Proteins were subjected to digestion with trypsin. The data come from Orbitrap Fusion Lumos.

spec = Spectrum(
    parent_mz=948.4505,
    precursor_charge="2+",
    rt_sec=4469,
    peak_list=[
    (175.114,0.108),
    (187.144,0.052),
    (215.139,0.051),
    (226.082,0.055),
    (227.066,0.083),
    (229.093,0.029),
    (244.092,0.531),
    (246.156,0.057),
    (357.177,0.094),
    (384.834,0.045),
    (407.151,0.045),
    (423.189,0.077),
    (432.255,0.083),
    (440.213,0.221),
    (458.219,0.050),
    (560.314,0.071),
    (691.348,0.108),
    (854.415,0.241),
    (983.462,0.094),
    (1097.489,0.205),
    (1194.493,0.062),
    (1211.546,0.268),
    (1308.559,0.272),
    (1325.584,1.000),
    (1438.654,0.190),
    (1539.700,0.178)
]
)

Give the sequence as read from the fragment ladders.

Precursor m/z 948.4505 at 2+ works out to 1894.886 Da neutral mass.

From the C-terminus, the y series, with water plus one proton (19.018) as its origin:
y2 246.156: +227.138 = a gap, perhaps A + R, or L/I + N, or Q + V
y ion 432.255: +186.099 = a gap, perhaps W, or S + V
y ion 560.314: +128.059 = Q
y ion 691.348: +131.034 = M
y ion 854.415: +163.067 = Y
y ion 983.462: +129.047 = E
y ion 1097.489: +114.027 = N
y ion 1211.546: +114.057 = N
y ion 1325.584: +114.038 = N
y ion 1438.654: +113.070 = L/I
y ion 1539.700: +101.046 = T
Step from the last y ion to MH+: 356.19 = unidentified residues

b series from the N-terminal end, starting value H+ (1.007):
b2 244.092: +243.085 = a gap, perhaps D + Q, or E + N, or G + W
b3 357.177: +113.085 = L/I
b4 458.219: +101.042 = T

Result: [243.085 Da]LTLNNNEYMQ[186.099 Da][227.138 Da], incomplete where a mass is shown. L = Leu or Ile.

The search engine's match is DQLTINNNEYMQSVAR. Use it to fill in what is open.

243.085 Da is DQ, whose residues add up to 243.086.
186.099 Da is SV, whose residues add up to 186.100.
227.138 Da is AR, whose residues add up to 227.138.
Peptide mass: 1894.884 Da (calculated).

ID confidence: 0.99
Assigned peaks:
1325.584 → y11
244.092 → b2
1308.559 → y11-NH3
1211.546 → y10
854.415 → y7
440.213 → b4-H2O
1097.489 → y9
1438.654 → y12
1539.700 → y13
691.348 → y6
983.462 → y8
357.177 → b3
432.255 → y4
227.066 → b2-NH3
560.314 → y5
246.156 → y2
226.082 → b2-H2O
187.144 → int(LT-CO)
215.139 → int(LT)
458.219 → b4
407.151 → int(NEY)
229.093 → int(NN)